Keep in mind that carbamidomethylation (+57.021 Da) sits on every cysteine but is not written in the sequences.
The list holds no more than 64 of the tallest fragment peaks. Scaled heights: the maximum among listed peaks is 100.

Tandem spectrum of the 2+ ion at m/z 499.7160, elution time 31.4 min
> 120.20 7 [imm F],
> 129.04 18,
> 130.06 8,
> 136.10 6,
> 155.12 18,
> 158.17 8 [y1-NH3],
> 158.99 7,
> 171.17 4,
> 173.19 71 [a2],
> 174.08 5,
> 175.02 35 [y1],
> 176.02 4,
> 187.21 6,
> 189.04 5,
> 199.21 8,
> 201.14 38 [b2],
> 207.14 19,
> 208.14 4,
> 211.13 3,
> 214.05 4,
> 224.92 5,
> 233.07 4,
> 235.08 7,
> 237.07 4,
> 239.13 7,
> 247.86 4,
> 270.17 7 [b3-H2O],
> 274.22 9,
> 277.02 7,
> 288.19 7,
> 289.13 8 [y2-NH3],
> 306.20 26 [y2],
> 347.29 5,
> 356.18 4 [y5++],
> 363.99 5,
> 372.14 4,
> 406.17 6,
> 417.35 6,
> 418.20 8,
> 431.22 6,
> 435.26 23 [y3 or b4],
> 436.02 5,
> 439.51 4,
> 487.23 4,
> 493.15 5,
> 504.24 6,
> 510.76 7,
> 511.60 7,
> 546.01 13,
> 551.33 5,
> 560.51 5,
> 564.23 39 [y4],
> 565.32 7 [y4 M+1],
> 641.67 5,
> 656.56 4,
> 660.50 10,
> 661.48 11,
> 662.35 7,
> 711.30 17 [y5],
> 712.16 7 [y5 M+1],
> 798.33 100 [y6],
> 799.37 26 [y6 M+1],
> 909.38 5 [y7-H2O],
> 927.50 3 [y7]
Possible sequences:
#1 AESFEEMR (0.99)
Modifications: none
Calculated monoisotopic mass: 997.4175 Da
Precursor error: -0.0 ppm
Bonds covered: 6 of 7
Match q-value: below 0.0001
From protein: Bacterioferritin (bfr, I7G9Y1)
Organism: Mycolicibacterium smegmatis

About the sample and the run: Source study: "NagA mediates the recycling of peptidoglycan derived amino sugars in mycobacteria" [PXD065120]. The sample is from Mycolicibacterium smegmatis. Recorded for this sample: material: whole cells; medium: Middlebrook 7H9; time: mid-exponential phase (OD600 0.8); genotype: nagA deletion mutant. The proteins were cleaved with trypsin. Spectrometer: Orbitrap Fusion. Fragment masses are of low resolution, good to about 0.5 m/z.